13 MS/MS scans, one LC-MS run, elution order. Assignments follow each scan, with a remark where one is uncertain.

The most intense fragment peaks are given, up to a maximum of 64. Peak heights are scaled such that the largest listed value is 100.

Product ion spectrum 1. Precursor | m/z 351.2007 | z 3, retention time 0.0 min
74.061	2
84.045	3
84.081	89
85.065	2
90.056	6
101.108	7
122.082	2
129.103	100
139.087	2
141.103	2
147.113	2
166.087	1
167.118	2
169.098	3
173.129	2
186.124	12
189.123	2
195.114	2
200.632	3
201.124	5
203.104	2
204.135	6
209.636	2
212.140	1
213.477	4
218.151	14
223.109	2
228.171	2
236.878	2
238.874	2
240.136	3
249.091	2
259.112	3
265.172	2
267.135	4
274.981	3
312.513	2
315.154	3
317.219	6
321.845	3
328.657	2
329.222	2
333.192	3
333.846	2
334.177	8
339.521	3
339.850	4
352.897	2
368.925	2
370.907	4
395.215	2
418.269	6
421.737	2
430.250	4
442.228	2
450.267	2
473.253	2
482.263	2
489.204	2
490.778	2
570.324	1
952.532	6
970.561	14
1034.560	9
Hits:
#1 KM(+15.99)TEKTVKA [0.90]
Stretches of unproven order: K1-K5
Interpreted peaks:
74.061	2	imm(T)
84.045	3	imm(E-18)
84.081	89	imm(K-17)
85.065	2	unknown
90.056	6	y1
101.108	7	a1
122.082	2	unknown
129.103	100	unknown
139.087	2	unknown
141.103	2	unknown
147.113	2	unknown
166.087	1	unknown
167.118	2	unknown
169.098	3	unknown
173.129	2	unknown
186.124	12	unknown
189.123	2	unknown
195.114	2	unknown
200.632	3	y4-18^2+
201.124	5	y2-17
203.104	2	unknown
204.135	6	unknown
209.636	2	y4^2+
212.140	1	b2-64
213.477	4	unknown
218.151	14	y2
223.109	2	unknown
228.171	2	unknown
236.878	2	unknown
238.874	2	unknown
240.136	3	unknown
249.091	2	unknown
259.112	3	b2-17
265.172	2	y5-17^2+
267.135	4	unknown
274.981	3	unknown
312.513	2	unknown
315.154	3	unknown
317.219	6	y3
321.845	3	unknown
328.657	2	unknown
329.222	2	unknown
333.192	3	unknown
333.846	2	unknown
334.177	8	unknown
339.521	3	unknown
339.850	4	unknown
352.897	2	unknown
368.925	2	unknown
370.907	4	unknown
395.215	2	unknown
418.269	6	y4
421.737	2	unknown
430.250	4	unknown
442.228	2	b4-64
450.267	2	unknown
473.253	2	b8-17^2+
482.263	2	unknown
489.204	2	b4-17
490.778	2	unknown
570.324	1	b5-64
952.532	6	unknown
970.561	14	unknown
1034.560	9	unknown

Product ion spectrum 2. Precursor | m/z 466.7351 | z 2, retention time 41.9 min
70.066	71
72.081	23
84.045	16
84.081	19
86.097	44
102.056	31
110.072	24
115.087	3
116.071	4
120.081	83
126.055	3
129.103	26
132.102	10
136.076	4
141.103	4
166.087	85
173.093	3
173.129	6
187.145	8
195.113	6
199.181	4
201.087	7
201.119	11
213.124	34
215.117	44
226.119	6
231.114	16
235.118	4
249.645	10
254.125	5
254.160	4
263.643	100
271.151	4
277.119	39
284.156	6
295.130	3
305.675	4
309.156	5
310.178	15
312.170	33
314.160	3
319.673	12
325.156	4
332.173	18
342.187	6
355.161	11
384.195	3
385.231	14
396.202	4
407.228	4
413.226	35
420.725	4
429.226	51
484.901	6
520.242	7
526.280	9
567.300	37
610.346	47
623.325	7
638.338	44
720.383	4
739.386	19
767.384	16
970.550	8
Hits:
#1 NRAAPGAEF [0.99]
Stretches of unproven order: N1-R2, P5-G6
Interpreted peaks:
70.066	71	imm(P)
72.081	23	unknown
84.045	16	imm(E-18)
84.081	19	unknown
86.097	44	unknown
102.056	31	imm(E)
110.072	24	unknown
115.087	3	unknown
116.071	4	unknown
120.081	83	imm(F)
126.055	3	unknown
129.103	26	unknown
132.102	10	unknown
136.076	4	unknown
141.103	4	unknown
166.087	85	y1
173.093	3	unknown
173.129	6	unknown
187.145	8	unknown
195.113	6	unknown
199.181	4	unknown
201.087	7	unknown
201.119	11	unknown
213.124	34	unknown
215.117	44	unknown
226.119	6	int APG
231.114	16	unknown
235.118	4	unknown
249.645	10	unknown
254.125	5	b2-17
254.160	4	unknown
263.643	100	unknown
271.151	4	b2
277.119	39	y2-18
284.156	6	b6^2+
295.130	3	y2
305.675	4	unknown
309.156	5	unknown
310.178	15	unknown
312.170	33	unknown
314.160	3	unknown
319.673	12	b7^2+
325.156	4	unknown
332.173	18	unknown
342.187	6	b3
355.161	11	int PGAE
384.195	3	b8^2+
385.231	14	a4
396.202	4	b4-17
407.228	4	unknown
413.226	35	b4
420.725	4	unknown
429.226	51	unknown
484.901	6	unknown
520.242	7	y5
526.280	9	unknown
567.300	37	b6
610.346	47	a7
623.325	7	unknown
638.338	44	b7
720.383	4	unknown
739.386	19	a8
767.384	16	b8
970.550	8	unknown

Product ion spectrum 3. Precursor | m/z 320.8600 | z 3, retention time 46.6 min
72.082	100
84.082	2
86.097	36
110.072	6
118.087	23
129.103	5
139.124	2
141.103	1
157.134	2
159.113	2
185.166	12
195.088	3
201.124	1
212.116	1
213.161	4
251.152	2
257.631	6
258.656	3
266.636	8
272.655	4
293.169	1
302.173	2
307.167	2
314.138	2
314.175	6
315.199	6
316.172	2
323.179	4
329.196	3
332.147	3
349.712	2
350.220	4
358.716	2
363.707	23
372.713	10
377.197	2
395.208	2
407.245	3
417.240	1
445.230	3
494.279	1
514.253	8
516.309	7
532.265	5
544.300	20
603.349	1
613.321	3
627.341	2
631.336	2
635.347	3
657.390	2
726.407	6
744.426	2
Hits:
#1 VLHGHISVV [0.99]
Stretches of unproven order: V1-L2
Interpreted peaks:
72.082	100	imm(V)
84.082	2	unknown
86.097	36	imm(L/I)
110.072	6	imm(H)
118.087	23	y1
129.103	5	unknown
139.124	2	unknown
141.103	1	unknown
157.134	2	unknown
159.113	2	unknown
185.166	12	a2
195.088	3	int HG
201.124	1	int IS
212.116	1	unknown
213.161	4	b2
251.152	2	int LH
257.631	6	unknown
258.656	3	unknown
266.636	8	unknown
272.655	4	b5^2+
293.169	1	unknown
302.173	2	unknown
307.167	2	unknown
314.138	2	unknown
314.175	6	unknown
315.199	6	unknown
316.172	2	unknown
323.179	4	unknown
329.196	3	b6^2+
332.147	3	int HGH
349.712	2	unknown
350.220	4	b3
358.716	2	unknown
363.707	23	b7-18^2+
372.713	10	b7^2+
377.197	2	unknown
395.208	2	int GHIS
407.245	3	b4
417.240	1	unknown
445.230	3	int LHGH
494.279	1	unknown
514.253	8	unknown
516.309	7	a5
532.265	5	unknown
544.300	20	b5
603.349	1	unknown
613.321	3	unknown
627.341	2	unknown
631.336	2	unknown
635.347	3	unknown
657.390	2	b6
726.407	6	b7-18
744.426	2	b7

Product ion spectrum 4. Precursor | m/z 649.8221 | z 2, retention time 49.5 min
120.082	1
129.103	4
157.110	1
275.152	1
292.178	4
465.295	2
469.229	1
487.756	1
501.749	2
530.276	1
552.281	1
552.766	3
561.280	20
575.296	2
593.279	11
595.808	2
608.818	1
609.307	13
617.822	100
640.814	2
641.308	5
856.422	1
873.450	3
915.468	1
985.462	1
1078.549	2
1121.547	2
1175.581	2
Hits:
#1 RYM(+15.99)QWRETI [0.60]
Interpreted peaks:
120.082	1	unknown
129.103	4	unknown
157.110	1	unknown
275.152	1	unknown
292.178	4	a2
465.295	2	unknown
469.229	1	b6^2+
487.756	1	unknown
501.749	2	unknown
530.276	1	unknown
552.281	1	unknown
552.766	3	unknown
561.280	20	unknown
575.296	2	unknown
593.279	11	unknown
595.808	2	unknown
608.818	1	unknown
609.307	13	unknown
617.822	100	prec-64^2+
640.814	2	prec-18^2+
641.308	5	prec-17^2+
856.422	1	unknown
873.450	3	b6-64
915.468	1	y7-64
985.462	1	unknown
1078.549	2	unknown
1121.547	2	unknown
1175.581	2	unknown

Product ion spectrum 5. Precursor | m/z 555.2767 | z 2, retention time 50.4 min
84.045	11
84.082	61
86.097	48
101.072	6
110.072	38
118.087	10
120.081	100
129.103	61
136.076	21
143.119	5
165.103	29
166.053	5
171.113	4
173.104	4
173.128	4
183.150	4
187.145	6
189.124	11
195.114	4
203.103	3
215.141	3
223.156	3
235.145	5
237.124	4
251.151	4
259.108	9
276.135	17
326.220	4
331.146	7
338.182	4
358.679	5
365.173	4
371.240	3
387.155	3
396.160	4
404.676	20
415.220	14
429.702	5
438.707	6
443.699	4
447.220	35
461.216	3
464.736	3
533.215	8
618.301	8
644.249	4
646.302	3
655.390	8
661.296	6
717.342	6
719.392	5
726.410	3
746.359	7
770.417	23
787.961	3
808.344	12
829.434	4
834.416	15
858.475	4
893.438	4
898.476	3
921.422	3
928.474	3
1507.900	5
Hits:
#1 FQDNRM(+15.99)IAV [0.99]
Stretches of unproven order: F1-Q2, N4-R5
Interpreted peaks:
84.045	11	imm(Q-17)
84.082	61	unknown
86.097	48	imm(L/I)
101.072	6	imm(Q)
110.072	38	unknown
118.087	10	y1
120.081	100	imm(F)
129.103	61	unknown
136.076	21	unknown
143.119	5	unknown
165.103	29	unknown
166.053	5	unknown
171.113	4	y2-18
173.104	4	unknown
173.128	4	unknown
183.150	4	unknown
187.145	6	unknown
189.124	11	y2
195.114	4	unknown
203.103	3	unknown
215.141	3	unknown
223.156	3	unknown
235.145	5	unknown
237.124	4	unknown
251.151	4	unknown
259.108	9	b2-17
276.135	17	b2
326.220	4	unknown
331.146	7	unknown
338.182	4	unknown
358.679	5	unknown
365.173	4	unknown
371.240	3	unknown
387.155	3	unknown
396.160	4	b6-17^2+
404.676	20	b6^2+
415.220	14	unknown
429.702	5	unknown
438.707	6	unknown
443.699	4	unknown
447.220	35	unknown
461.216	3	b7^2+
464.736	3	unknown
533.215	8	int DNRM(+15.99)
618.301	8	unknown
644.249	4	unknown
646.302	3	unknown
655.390	8	y6-64
661.296	6	b5
717.342	6	unknown
719.392	5	y6
726.410	3	unknown
746.359	7	unknown
770.417	23	y7-64
787.961	3	unknown
808.344	12	b6
829.434	4	unknown
834.416	15	y7
858.475	4	unknown
893.438	4	a7
898.476	3	y8-64
921.422	3	b7
928.474	3	unknown
1507.900	5	unknown

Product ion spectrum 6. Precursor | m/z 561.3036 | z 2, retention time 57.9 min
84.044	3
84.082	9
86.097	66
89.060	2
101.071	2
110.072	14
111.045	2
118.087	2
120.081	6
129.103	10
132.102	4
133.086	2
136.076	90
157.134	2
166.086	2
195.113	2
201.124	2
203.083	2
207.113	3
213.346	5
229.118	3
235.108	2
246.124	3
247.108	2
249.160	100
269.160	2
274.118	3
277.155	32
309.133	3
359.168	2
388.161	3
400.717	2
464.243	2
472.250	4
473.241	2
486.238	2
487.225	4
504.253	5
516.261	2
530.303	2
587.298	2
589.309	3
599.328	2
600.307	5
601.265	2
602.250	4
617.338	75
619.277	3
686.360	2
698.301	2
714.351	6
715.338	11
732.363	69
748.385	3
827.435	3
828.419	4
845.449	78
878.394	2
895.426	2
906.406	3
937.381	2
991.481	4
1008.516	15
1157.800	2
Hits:
#1 LYIDSRQNL [0.99]
Stretches of unproven order: R6-N8
Interpreted peaks:
84.044	3	imm(Q-17)
84.082	9	unknown
86.097	66	imm(L/I)
89.060	2	unknown
101.071	2	imm(Q)
110.072	14	unknown
111.045	2	unknown
118.087	2	unknown
120.081	6	unknown
129.103	10	unknown
132.102	4	y1
133.086	2	unknown
136.076	90	imm(Y)
157.134	2	unknown
166.086	2	unknown
195.113	2	unknown
201.124	2	unknown
203.083	2	unknown
207.113	3	unknown
213.346	5	unknown
229.118	3	y2-17
235.108	2	unknown
246.124	3	unknown
247.108	2	unknown
249.160	100	a2
269.160	2	unknown
274.118	3	unknown
277.155	32	b2
309.133	3	unknown
359.168	2	int DSR
388.161	3	unknown
400.717	2	unknown
464.243	2	unknown
472.250	4	int IDSR
473.241	2	unknown
486.238	2	unknown
487.225	4	int DSRQ
504.253	5	unknown
516.261	2	unknown
530.303	2	y4
587.298	2	unknown
589.309	3	unknown
599.328	2	y5-18
600.307	5	y5-17
601.265	2	unknown
602.250	4	unknown
617.338	75	y5
619.277	3	unknown
686.360	2	unknown
698.301	2	unknown
714.351	6	y6-18
715.338	11	y6-17
732.363	69	y6
748.385	3	unknown
827.435	3	y7-18
828.419	4	y7-17
845.449	78	y7
878.394	2	unknown
895.426	2	unknown
906.406	3	unknown
937.381	2	unknown
991.481	4	y8-17
1008.516	15	y8
1157.800	2	unknown

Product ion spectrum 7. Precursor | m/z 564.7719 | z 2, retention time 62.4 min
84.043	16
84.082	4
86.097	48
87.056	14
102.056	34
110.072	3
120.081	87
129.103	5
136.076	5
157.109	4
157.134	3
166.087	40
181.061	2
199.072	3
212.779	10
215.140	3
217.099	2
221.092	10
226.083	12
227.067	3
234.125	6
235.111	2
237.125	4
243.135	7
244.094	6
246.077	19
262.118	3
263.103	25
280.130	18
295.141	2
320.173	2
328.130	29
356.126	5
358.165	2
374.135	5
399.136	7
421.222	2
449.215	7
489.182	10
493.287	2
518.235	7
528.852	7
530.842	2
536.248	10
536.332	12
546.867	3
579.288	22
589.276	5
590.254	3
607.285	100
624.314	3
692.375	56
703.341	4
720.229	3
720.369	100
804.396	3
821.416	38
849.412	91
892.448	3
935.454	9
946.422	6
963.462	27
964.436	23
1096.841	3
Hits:
#1 RYESALENF [0.99]
Stretches of unproven order: R1-Y2
Interpreted peaks:
84.043	16	imm(E-18)
84.082	4	unknown
86.097	48	imm(L/I)
87.056	14	imm(N)
102.056	34	imm(E)
110.072	3	unknown
120.081	87	imm(F)
129.103	5	unknown
136.076	5	imm(Y)
157.109	4	unknown
157.134	3	unknown
166.087	40	y1
181.061	2	unknown
199.072	3	unknown
212.779	10	unknown
215.140	3	int LE-28
217.099	2	unknown
221.092	10	unknown
226.083	12	int EN-18
227.067	3	unknown
234.125	6	unknown
235.111	2	unknown
237.125	4	unknown
243.135	7	int LE
244.094	6	int EN
246.077	19	unknown
262.118	3	y2-18
263.103	25	y2-17
280.130	18	y2
295.141	2	b5-18^2+
320.173	2	b2
328.130	29	unknown
356.126	5	unknown
358.165	2	unknown
374.135	5	unknown
399.136	7	unknown
421.222	2	a3
449.215	7	b3
489.182	10	unknown
493.287	2	unknown
518.235	7	b4-18
528.852	7	unknown
530.842	2	unknown
536.248	10	b4
536.332	12	unknown
546.867	3	unknown
579.288	22	a5
589.276	5	b5-18
590.254	3	b5-17
607.285	100	b5
624.314	3	unknown
692.375	56	a6
703.341	4	b6-17
720.229	3	unknown
720.369	100	b6
804.396	3	unknown
821.416	38	a7
849.412	91	b7
892.448	3	unknown
935.454	9	unknown
946.422	6	b8-17
963.462	27	b8
964.436	23	unknown
1096.841	3	unknown

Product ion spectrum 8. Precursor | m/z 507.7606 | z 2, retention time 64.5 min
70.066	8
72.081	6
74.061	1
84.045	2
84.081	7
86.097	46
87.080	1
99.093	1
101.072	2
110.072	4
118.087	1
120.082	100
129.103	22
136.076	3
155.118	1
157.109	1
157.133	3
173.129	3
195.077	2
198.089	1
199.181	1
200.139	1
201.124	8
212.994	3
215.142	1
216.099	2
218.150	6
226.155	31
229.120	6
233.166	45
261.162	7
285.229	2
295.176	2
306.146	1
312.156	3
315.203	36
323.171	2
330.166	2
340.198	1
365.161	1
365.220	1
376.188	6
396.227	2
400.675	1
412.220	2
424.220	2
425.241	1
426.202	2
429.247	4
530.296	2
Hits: no confident match

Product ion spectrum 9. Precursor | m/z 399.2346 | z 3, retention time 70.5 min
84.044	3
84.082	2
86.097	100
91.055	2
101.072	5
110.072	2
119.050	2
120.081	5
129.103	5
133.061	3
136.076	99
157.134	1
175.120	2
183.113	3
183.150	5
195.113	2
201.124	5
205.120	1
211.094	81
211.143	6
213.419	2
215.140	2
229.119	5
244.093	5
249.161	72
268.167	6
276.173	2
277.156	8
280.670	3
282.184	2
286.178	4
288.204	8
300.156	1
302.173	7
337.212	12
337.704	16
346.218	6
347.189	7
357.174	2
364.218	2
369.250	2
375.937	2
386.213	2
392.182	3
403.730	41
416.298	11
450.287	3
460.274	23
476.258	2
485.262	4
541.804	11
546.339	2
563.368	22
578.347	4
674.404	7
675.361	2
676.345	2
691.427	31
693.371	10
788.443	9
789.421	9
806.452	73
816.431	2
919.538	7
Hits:
#1 LYIDQFKRL [0.99]
Stretches of unproven order: R8-L9
Interpreted peaks:
84.044	3	imm(Q-17)
84.082	2	imm(K-17)
86.097	100	imm(L/I)
91.055	2	unknown
101.072	5	imm(Q)
110.072	2	unknown
119.050	2	unknown
120.081	5	imm(F)
129.103	5	unknown
133.061	3	unknown
136.076	99	imm(Y)
157.134	1	unknown
175.120	2	unknown
183.113	3	unknown
183.150	5	unknown
195.113	2	unknown
201.124	5	int ID-28
205.120	1	unknown
211.094	81	unknown
211.143	6	unknown
213.419	2	unknown
215.140	2	unknown
229.119	5	int ID
244.093	5	int DQ
249.161	72	a2
268.167	6	unknown
276.173	2	int FK
277.156	8	b2
280.670	3	unknown
282.184	2	y4^2+
286.178	4	unknown
288.204	8	y2
300.156	1	unknown
302.173	7	unknown
337.212	12	unknown
337.704	16	y5-17^2+
346.218	6	y5^2+
347.189	7	unknown
357.174	2	unknown
364.218	2	unknown
369.250	2	unknown
375.937	2	unknown
386.213	2	unknown
392.182	3	int YID
403.730	41	y6^2+
416.298	11	y3
450.287	3	unknown
460.274	23	y7^2+
476.258	2	unknown
485.262	4	unknown
541.804	11	y8^2+
546.339	2	y4-17
563.368	22	y4
578.347	4	unknown
674.404	7	y5-17
675.361	2	unknown
676.345	2	unknown
691.427	31	y5
693.371	10	unknown
788.443	9	y6-18
789.421	9	y6-17
806.452	73	y6
816.431	2	unknown
919.538	7	y7

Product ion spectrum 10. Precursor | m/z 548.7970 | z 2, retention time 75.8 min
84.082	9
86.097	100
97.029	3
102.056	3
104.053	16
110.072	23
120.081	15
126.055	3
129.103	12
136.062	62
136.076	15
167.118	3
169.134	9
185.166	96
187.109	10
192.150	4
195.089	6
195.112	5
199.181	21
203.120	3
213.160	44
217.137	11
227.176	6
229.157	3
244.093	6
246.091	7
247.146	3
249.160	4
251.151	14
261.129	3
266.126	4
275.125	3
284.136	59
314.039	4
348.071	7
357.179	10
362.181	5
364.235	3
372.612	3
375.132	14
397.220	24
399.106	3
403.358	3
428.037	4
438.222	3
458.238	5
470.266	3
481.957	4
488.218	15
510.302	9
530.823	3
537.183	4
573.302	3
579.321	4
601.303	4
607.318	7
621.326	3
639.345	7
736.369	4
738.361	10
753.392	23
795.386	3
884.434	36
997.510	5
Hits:
#1 VLMNEILHGA [0.99]
Stretches of unproven order: H8-A10
Interpreted peaks:
84.082	9	unknown
86.097	100	imm(L/I)
97.029	3	unknown
102.056	3	imm(E)
104.053	16	imm(M)
110.072	23	imm(H)
120.081	15	unknown
126.055	3	unknown
129.103	12	unknown
136.062	62	unknown
136.076	15	unknown
167.118	3	unknown
169.134	9	unknown
185.166	96	a2
187.109	10	unknown
192.150	4	unknown
195.089	6	int HG
195.112	5	unknown
199.181	21	int IL-28
203.120	3	unknown
213.160	44	b2
217.137	11	unknown
227.176	6	int IL
229.157	3	unknown
244.093	6	int NE
246.091	7	int MN
247.146	3	unknown
249.160	4	unknown
251.151	14	int LH
261.129	3	unknown
266.126	4	y3-18
275.125	3	unknown
284.136	59	y3
314.039	4	unknown
348.071	7	unknown
357.179	10	int NEI
362.181	5	unknown
364.235	3	int ILH
372.612	3	unknown
375.132	14	int MNE
397.220	24	y4
399.106	3	unknown
403.358	3	unknown
428.037	4	unknown
438.222	3	unknown
458.238	5	b4
470.266	3	unknown
481.957	4	unknown
488.218	15	int LMNE
510.302	9	y5
530.823	3	unknown
537.183	4	unknown
573.302	3	unknown
579.321	4	unknown
601.303	4	unknown
607.318	7	unknown
621.326	3	y6-18
639.345	7	y6
736.369	4	y7-17
738.361	10	unknown
753.392	23	y7
795.386	3	unknown
884.434	36	y8
997.510	5	y9

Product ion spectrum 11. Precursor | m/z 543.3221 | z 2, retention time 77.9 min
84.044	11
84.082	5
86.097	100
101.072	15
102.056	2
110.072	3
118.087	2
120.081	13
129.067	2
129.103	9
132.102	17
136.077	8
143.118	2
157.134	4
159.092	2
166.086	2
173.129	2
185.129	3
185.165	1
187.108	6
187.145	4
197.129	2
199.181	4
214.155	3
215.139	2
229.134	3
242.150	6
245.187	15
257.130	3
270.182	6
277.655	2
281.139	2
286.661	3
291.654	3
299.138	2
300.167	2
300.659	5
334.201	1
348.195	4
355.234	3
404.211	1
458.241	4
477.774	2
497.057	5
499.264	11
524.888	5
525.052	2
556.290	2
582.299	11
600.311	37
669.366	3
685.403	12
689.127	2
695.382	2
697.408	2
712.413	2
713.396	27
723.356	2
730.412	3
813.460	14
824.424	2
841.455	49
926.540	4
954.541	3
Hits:
#1 RLNDTIQLL [0.90]
Stretches of unproven order: R1-D4
Interpreted peaks:
84.044	11	imm(Q-17)
84.082	5	unknown
86.097	100	imm(L/I)
101.072	15	imm(Q)
102.056	2	unknown
110.072	3	unknown
118.087	2	unknown
120.081	13	unknown
129.067	2	unknown
129.103	9	unknown
132.102	17	y1
136.077	8	unknown
143.118	2	unknown
157.134	4	unknown
159.092	2	unknown
166.086	2	unknown
173.129	2	unknown
185.129	3	unknown
185.165	1	unknown
187.108	6	unknown
187.145	4	int TI-28
197.129	2	int TI-18
199.181	4	unknown
214.155	3	int IQ-28
215.139	2	int TI
229.134	3	unknown
242.150	6	int IQ
245.187	15	y2
257.130	3	unknown
270.182	6	unknown
277.655	2	unknown
281.139	2	unknown
286.661	3	unknown
291.654	3	b5-18^2+
299.138	2	unknown
300.167	2	unknown
300.659	5	b5^2+
334.201	1	unknown
348.195	4	b6-18^2+
355.234	3	y3-18
404.211	1	unknown
458.241	4	unknown
477.774	2	b8^2+
497.057	5	unknown
499.264	11	b4
524.888	5	unknown
525.052	2	unknown
556.290	2	unknown
582.299	11	b5-18
600.311	37	b5
669.366	3	unknown
685.403	12	a6
689.127	2	unknown
695.382	2	b6-18
697.408	2	unknown
712.413	2	unknown
713.396	27	b6
723.356	2	unknown
730.412	3	unknown
813.460	14	a7
824.424	2	b7-17
841.455	49	b7
926.540	4	a8
954.541	3	b8

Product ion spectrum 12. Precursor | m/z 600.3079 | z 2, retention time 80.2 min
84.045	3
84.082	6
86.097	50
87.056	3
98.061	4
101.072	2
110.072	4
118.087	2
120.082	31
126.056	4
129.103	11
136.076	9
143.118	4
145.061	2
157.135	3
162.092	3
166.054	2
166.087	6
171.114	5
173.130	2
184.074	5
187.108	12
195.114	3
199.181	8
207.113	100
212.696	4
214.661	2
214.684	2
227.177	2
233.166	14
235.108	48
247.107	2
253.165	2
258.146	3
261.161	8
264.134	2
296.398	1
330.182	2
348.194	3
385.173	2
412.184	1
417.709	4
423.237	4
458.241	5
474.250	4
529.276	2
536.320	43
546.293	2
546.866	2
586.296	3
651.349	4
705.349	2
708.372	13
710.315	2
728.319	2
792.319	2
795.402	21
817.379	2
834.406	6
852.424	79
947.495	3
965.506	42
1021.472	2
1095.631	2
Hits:
#1 SFLGSGDLRTF [0.99]
Stretches of unproven order: S1-F2, R9-T10
Interpreted peaks:
84.045	3	unknown
84.082	6	unknown
86.097	50	imm(L/I)
87.056	3	unknown
98.061	4	unknown
101.072	2	unknown
110.072	4	unknown
118.087	2	unknown
120.082	31	imm(F)
126.056	4	unknown
129.103	11	unknown
136.076	9	unknown
143.118	4	int LG-28
145.061	2	int GS
157.135	3	unknown
162.092	3	unknown
166.054	2	unknown
166.087	6	y1
171.114	5	int LG
173.130	2	unknown
184.074	5	unknown
187.108	12	unknown
195.114	3	unknown
199.181	8	unknown
207.113	100	a2
212.696	4	unknown
214.661	2	unknown
214.684	2	unknown
227.177	2	unknown
233.166	14	int FL-28
235.108	48	b2
247.107	2	unknown
253.165	2	unknown
258.146	3	int LGS
261.161	8	int FL
264.134	2	unknown
296.398	1	unknown
330.182	2	b3-18
348.194	3	b3
385.173	2	unknown
412.184	1	unknown
417.709	4	y8-18^2+
423.237	4	y3
458.241	5	b9-18^2+
474.250	4	y9-18^2+
529.276	2	unknown
536.320	43	y4
546.293	2	unknown
546.866	2	unknown
586.296	3	unknown
651.349	4	y5
705.349	2	unknown
708.372	13	y6
710.315	2	unknown
728.319	2	unknown
792.319	2	unknown
795.402	21	y7
817.379	2	unknown
834.406	6	y8-18
852.424	79	y8
947.495	3	y9-18
965.506	42	y9
1021.472	2	unknown
1095.631	2	unknown

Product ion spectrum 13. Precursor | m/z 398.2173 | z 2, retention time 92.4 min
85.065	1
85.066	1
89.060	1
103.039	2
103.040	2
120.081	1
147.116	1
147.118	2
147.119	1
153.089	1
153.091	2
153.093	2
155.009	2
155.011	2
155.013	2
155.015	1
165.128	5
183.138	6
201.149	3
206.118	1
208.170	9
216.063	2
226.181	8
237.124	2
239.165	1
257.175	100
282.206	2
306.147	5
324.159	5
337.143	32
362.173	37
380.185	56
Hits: no confident match

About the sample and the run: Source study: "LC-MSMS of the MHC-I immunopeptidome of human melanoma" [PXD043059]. The sample was sourced from Homo sapiens. The study maps the MHC class I immunopeptidome of human melanoma to identify tumor antigens for immunotherapy. HLA class I-bound peptides were immunopurified and sequenced by LC-MS/MS, and the peptides were identified against sample-specific databases built from RNA-sequencing. The deposited runs come from several melanoma samples (cell lines or tumor tissues), each injected once or twice, with no treatment groups. Experimental condition: extract: MHC class I immunoprecipitated peptides. The peptides went into the measurement without being digested by a protease. Note that the instrument was orbitrap.